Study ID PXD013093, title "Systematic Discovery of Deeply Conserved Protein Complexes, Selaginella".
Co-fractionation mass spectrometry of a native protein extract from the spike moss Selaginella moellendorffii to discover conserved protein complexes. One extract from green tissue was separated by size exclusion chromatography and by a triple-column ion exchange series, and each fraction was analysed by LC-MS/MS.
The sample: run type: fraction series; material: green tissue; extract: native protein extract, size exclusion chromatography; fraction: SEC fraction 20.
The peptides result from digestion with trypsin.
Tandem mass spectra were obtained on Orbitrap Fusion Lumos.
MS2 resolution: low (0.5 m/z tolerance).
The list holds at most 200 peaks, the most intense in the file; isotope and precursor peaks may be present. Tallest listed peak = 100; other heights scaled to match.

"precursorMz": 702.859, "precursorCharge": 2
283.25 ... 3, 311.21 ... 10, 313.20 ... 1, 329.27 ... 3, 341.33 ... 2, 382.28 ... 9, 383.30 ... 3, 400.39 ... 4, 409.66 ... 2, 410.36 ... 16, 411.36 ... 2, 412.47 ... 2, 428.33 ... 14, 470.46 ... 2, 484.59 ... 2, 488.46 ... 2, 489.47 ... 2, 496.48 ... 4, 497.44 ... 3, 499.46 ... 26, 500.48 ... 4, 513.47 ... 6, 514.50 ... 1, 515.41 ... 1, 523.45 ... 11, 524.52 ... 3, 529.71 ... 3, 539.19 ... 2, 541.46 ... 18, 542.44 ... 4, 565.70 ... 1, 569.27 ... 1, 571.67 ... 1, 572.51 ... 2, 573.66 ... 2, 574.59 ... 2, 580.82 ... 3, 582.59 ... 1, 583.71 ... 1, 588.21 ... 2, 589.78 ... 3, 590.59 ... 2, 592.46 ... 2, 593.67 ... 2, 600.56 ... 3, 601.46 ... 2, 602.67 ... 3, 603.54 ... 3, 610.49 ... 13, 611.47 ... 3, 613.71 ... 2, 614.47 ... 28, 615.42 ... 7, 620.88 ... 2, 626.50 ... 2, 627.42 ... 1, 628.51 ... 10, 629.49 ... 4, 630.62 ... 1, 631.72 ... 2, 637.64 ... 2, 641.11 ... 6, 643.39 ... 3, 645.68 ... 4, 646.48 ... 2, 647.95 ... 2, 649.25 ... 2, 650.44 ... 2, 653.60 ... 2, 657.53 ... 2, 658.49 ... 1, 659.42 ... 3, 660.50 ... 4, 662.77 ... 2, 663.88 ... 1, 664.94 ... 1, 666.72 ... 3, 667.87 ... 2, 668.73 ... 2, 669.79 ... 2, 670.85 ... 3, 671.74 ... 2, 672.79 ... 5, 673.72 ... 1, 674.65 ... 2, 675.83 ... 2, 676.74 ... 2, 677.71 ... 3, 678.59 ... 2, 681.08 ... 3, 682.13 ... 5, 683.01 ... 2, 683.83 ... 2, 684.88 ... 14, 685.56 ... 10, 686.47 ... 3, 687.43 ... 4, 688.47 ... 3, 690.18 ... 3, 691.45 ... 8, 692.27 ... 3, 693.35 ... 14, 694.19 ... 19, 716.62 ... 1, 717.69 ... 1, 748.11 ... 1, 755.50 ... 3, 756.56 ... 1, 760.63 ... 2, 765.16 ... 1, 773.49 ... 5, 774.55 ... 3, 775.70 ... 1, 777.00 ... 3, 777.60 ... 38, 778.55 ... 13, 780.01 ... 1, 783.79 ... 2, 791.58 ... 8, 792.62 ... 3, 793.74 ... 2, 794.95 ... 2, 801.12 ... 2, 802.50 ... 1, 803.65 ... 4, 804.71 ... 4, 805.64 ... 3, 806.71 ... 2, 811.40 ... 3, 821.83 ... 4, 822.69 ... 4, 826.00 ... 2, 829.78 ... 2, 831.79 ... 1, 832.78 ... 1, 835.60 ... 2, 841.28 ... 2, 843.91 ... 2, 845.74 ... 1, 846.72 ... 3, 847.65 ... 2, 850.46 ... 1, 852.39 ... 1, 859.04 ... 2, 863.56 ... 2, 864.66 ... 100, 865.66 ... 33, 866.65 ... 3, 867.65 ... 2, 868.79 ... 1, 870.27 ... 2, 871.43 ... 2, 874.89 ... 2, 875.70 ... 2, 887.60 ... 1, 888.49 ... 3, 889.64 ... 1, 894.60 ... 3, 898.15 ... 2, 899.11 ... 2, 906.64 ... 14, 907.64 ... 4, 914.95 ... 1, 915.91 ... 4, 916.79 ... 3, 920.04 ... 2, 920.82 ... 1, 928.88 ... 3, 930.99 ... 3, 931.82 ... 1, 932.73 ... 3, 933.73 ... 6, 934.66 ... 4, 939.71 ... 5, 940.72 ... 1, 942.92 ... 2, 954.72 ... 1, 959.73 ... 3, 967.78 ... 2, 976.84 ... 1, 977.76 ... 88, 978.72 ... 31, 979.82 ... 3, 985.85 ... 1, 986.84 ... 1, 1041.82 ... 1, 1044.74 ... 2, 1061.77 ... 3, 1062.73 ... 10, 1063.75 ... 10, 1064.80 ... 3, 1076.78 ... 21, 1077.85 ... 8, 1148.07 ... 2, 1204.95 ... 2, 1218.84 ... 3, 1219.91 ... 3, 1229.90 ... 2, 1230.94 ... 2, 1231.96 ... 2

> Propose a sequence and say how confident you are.
1) EAGAVLSYDPNLR (99%)

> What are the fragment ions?
311.21: b4-H2O, 329.27: b4, 400.39: a5, 410.36: b5-H2O, 411.36: b5-H2O isotope, 428.33: b5, 499.46: y4, 500.48: y4 isotope, 523.45: b6-H2O, 524.52: b6-H2O isotope, 541.46: b6, 542.44: b6 isotope, 610.49: b7-H2O, 611.47: b7-H2O isotope, 614.47: y5, 615.42: y5 isotope, 628.51: b7, 629.49: b7 isotope, 694.19: parent-H2O++, 777.60: y6, 778.55: y6 isotope, 791.58: b8, 792.62: b8 isotope, 864.66: y7, 865.66: y7 isotope, 906.64: b9, 907.64: b9 isotope, 959.73: y8-H2O, 977.76: y8, 978.72: y8 isotope, 1076.78: y9, 1077.85: y9 isotope

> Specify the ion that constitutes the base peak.
m/z 864.66 is identified as y7, representing the last 7 residues (SYDPNLR), charge 1+.

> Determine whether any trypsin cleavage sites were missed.
No.

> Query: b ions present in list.
b4, b5, b6, b7, b8 and b9.

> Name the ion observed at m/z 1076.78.
m/z 1076.78, ion y9, the last 9 residues (VLSYDPNLR), charge 1+.